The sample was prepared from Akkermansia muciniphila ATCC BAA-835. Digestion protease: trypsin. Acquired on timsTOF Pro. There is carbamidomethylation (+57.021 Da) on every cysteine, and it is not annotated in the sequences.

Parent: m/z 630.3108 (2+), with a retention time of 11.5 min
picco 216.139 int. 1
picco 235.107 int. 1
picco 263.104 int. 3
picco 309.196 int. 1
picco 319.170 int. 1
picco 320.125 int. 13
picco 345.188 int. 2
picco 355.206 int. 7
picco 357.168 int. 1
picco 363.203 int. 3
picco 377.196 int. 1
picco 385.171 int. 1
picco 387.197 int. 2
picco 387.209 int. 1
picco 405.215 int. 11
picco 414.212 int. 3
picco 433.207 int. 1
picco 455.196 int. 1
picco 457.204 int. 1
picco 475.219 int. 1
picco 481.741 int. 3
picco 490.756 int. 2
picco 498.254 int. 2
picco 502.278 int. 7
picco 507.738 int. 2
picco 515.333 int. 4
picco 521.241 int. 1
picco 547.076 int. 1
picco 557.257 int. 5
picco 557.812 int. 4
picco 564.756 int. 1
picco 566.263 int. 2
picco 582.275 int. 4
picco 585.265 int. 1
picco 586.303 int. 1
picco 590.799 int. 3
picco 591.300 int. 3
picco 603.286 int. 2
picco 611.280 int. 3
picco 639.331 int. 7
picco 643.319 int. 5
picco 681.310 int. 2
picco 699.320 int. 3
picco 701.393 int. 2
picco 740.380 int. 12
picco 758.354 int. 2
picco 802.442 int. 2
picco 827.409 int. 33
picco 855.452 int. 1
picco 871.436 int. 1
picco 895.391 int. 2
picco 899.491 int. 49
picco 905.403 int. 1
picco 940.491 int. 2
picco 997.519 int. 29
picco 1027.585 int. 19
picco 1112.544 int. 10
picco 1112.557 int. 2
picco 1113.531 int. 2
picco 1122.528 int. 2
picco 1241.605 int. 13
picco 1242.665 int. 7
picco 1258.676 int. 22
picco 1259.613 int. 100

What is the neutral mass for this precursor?
1258.607 Da, the result of (m/z minus 1.00728) times 2.

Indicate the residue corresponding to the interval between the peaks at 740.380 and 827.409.
The separation is 87.029, consistent with serine (S) at residue mass 87.032.

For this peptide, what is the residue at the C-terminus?
K, that is, lysine.

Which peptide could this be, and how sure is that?
FDGISTHFHAK (confidence 99%)

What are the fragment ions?
a2 235.107 | b2 263.104 | b3 320.125 | y3 355.206 | a4 405.215 | y7(2+) 414.212 | b4 433.207 | y9-NH3(2+) 490.756 | y4 502.278 | b10(2+) 557.257 | b6-H2O 603.286 | y5 639.331 | y6 740.380 | b7 758.354 | y7 827.409 | b8 905.403 | y8 940.491 | y9 997.519 | y10 1112.544 | b10 1113.531 | prec 1259.613

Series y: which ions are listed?
y3, y4, y5, y6, y7, y8, y9 and y10.

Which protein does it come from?
Enterotoxin (Amuc_0216, B2UMB0), residues 567 to 577.

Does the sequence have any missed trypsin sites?
No.

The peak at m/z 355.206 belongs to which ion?
The ion y3 accounts for m/z 355.206: the last 3 residues (HAK), charge 1+.